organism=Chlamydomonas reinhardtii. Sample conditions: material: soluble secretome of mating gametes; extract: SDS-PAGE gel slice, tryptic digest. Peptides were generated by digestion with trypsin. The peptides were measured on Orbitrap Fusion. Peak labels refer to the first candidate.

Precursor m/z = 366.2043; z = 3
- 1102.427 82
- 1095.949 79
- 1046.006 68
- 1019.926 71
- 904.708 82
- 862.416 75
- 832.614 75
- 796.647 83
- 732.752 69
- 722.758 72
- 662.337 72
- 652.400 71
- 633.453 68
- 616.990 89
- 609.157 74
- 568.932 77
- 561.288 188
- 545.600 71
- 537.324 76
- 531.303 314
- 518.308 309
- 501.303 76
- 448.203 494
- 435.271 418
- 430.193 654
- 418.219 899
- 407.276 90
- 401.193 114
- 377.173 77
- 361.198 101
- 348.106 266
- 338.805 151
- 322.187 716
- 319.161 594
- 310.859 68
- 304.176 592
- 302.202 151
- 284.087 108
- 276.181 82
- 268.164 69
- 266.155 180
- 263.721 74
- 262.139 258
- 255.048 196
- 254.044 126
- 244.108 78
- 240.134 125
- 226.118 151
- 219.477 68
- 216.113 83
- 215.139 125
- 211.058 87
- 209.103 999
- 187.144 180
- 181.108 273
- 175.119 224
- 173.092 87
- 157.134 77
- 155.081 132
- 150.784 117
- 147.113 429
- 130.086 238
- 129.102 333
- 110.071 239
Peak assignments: 110.071 -> imm(H), 129.102 -> y1-H2O, 130.086 -> y1-NH3, 147.113 -> y1, 181.108 -> a2, 187.144 -> int(LT-CO), 209.103 -> b2, 215.139 -> int(LT), 262.139 -> y2, 304.176 -> b3-H2O, 319.161 -> y3, 322.187 -> b3, 407.276 -> a4, 430.193 -> y4-H2O, 435.271 -> b4, 448.203 -> y4, 518.308 -> b5-H2O, 561.288 -> y5, 662.337 -> y6
Best candidate: HAILTIEGDK [very strong]
Modifications: none
Formula: C48H81N13O16
Calculated mass: 1095.5924 Da
Error: -1.2 ppm
Cleavages seen: 8 of 9
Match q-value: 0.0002
Neutral mass: 1095.591 Da
Residues the ladder does not order: H1-A2